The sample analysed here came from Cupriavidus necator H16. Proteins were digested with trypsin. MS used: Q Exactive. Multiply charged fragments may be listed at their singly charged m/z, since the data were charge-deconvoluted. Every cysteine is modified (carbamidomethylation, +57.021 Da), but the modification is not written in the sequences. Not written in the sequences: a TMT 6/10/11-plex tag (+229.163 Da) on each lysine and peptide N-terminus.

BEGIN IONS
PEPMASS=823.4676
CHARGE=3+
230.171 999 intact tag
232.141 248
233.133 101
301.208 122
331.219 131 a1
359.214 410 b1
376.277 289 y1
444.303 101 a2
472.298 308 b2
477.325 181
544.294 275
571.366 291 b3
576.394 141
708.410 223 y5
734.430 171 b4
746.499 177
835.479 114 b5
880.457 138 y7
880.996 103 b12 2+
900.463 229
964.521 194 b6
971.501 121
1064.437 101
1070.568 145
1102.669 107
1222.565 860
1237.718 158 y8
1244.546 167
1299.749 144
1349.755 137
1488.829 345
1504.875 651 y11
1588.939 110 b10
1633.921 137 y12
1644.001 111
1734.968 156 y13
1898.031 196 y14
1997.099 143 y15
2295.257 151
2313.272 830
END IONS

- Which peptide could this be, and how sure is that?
  EIVYTEPAVKGDTSSGK
Estimated probability: 99%

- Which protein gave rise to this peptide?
  Elongation factor P (efp, Q0K8N9), residues 131 to 147.

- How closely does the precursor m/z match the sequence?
  Taking 823.4666 as the calculated m/z, the error equals +1.3 ppm.